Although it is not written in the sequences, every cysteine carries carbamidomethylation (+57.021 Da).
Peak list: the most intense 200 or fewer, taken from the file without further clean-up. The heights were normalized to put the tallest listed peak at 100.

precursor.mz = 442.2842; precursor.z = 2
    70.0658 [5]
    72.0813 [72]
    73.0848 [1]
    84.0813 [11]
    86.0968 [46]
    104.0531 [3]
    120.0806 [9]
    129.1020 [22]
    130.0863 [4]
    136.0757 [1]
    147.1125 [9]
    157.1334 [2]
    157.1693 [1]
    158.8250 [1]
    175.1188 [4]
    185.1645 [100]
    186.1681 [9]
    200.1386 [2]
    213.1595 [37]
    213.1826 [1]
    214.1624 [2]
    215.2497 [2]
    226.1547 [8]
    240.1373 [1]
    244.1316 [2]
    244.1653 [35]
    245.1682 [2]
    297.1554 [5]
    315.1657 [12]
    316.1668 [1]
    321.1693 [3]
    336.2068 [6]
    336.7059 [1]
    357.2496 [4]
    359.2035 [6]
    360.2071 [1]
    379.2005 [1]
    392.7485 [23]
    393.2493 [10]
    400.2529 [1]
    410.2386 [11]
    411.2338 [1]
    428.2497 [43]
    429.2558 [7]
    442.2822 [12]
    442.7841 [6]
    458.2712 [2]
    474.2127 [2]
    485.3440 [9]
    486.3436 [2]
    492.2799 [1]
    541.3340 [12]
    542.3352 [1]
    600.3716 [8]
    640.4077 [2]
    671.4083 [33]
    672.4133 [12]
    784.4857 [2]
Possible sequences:
* VLADKIPK, 0.99
Mods: none | Cleavages seen: 7 of 7 | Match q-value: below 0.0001 | From protein: Citrate synthase (A0A7M7QBU2) | Position in protein: 35-42 | Taxon: Nasonia vitripennis | Measured neutral mass: 882.554 Da | Order taken from the database: none
Ion assignments: 70.07 (immonium P) | 72.08 (immonium V) | 73.08 (immonium V isotope) | 84.08 (immonium K-NH3) | 86.10 (immonium L/I) | 129.10 (y(1)-H2O) | 130.09 (y(1)-NH3) | 147.11 (y(1)) | 185.16 (a(2)) | 186.17 (a(2) isotope) | 213.16 (b(2)) | 214.16 (b(2) isotope) | 226.15 (y(2)-H2O) | 244.17 (y(2)) | 245.17 (y(2) isotope) | 315.17 (internal ADK) | 316.17 (internal ADK isotope) | 336.21 (y(6)++) | 336.71 (y(6)++ isotope) | 357.25 (y(3)) | 392.75 (y(7)++) | 393.25 (y(7)++ isotope) | 428.25 (internal LADK) | 429.26 (internal LADK isotope) | 442.28 (p++) | 442.78 (p++ isotope) | 485.34 (y(4)) | 486.34 (y(4) isotope) | 600.37 (y(5)) | 640.41 (b(6)) | 671.41 (y(6)) | 672.41 (y(6) isotope) | 784.49 (y(7))

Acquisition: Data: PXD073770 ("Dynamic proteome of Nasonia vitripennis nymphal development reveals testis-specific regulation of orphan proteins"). Source organism: Nasonia vitripennis. Enzymatic digestion was performed using trypsin. Data were collected on Q Exactive HF.